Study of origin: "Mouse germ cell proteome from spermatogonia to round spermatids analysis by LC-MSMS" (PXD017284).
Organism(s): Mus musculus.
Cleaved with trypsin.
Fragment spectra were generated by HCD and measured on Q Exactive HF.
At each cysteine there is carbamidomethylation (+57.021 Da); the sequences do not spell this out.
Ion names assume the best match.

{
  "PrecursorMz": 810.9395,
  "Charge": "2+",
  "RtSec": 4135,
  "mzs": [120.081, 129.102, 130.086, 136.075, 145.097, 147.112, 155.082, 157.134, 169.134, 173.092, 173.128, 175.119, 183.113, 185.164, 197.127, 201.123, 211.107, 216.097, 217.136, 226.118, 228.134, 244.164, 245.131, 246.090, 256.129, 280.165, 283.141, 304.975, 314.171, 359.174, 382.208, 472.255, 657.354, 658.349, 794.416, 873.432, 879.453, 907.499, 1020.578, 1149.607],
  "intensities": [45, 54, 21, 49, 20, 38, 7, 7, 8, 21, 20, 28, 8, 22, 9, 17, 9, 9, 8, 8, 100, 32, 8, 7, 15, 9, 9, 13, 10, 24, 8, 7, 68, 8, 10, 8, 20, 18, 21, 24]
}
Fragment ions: 129.102 = y1-H2O; 130.086 = y1-NH3; 147.112 = y1; 155.082 = int PG; 211.107 = b2-NH3; 217.136 = int ML-CO; 228.134 = b2; 245.131 = int ML; 246.090 = int NM; 283.141 = int PGQ; 359.174 = b3; 382.208 = int PGQV; 472.255 = b4; 657.354 = y6; 794.416 = y7; 907.499 = y8; 1020.578 = y9
Candidate peptides:
- LNMLEIIHPGQVEK (0.99)
PTMs: none
Molecular formula: C72H121N19O21S
Monoisotopic mass: 1619.8705 Da
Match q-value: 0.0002
Protein's organism: Mus musculus
Residues the ladder does not order: L1-N2, P9-E13